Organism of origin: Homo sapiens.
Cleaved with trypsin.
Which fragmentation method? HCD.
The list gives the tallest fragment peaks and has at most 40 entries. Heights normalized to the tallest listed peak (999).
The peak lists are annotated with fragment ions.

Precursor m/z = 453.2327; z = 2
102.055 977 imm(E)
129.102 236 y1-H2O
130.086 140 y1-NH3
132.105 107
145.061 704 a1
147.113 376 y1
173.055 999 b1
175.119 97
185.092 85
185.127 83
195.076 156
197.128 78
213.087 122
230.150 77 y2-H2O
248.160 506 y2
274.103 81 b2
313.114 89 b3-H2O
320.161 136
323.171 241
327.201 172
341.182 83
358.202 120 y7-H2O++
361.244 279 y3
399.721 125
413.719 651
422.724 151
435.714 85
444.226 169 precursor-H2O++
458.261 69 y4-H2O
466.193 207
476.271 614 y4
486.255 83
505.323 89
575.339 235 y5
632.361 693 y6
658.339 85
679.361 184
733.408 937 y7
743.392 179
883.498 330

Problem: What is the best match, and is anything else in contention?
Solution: [Carbamyl]-ETGVDLTK (0.99)